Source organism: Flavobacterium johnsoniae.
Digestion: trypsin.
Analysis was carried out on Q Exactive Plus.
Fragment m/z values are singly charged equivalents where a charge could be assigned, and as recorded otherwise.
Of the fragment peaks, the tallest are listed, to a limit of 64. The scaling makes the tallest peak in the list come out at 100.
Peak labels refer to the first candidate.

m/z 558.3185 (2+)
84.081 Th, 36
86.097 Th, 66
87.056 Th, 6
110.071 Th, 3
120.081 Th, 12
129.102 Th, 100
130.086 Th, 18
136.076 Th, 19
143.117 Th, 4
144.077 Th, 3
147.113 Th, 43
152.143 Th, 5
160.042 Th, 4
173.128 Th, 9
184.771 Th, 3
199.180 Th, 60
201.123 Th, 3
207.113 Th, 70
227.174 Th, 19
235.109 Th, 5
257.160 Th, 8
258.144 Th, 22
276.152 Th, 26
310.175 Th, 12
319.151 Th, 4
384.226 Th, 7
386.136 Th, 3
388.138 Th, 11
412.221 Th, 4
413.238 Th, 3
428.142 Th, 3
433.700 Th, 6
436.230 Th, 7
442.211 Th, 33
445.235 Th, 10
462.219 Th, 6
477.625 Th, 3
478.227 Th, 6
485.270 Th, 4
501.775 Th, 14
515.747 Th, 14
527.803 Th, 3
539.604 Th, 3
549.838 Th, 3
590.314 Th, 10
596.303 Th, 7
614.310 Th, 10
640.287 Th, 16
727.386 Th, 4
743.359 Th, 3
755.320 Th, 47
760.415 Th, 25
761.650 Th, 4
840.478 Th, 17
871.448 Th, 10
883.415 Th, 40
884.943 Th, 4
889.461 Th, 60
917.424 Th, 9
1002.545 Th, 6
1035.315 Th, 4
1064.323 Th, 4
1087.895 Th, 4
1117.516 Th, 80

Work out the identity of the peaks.
147.113 y1; 276.152 y2; 462.219 y4; 590.314 y5; 760.415 y7; 889.461 y8; 445.235 y8++; 1002.545 y9; 501.775 y9++; 227.174 b2; 413.238 b4; 840.478 b8; 485.270 b9++; 129.102 y1-H2O; 130.086 y1-NH3; 258.144 y2-H2O; 871.448 y8-H2O; 436.230 y8-H2O++; 199.180 a2; 84.081 Imm-K-NH3; 86.097 Imm-L/I

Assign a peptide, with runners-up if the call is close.
LLEGLKADEK (99%)

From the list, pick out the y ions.
y1, y2, y4, y5, y7, y8 and y9.

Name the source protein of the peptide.
Predicted Zn-dependent peptidase (SAMN05444388_101391, A0A1M5GG65), residues 154 to 163; the same sequence is also encoded elsewhere (other genes: 1).

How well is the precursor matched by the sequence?
Error -0.8 ppm vs. calculated m/z 558.3190.

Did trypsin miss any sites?
Missed cleavages: 1; C-terminal to K6.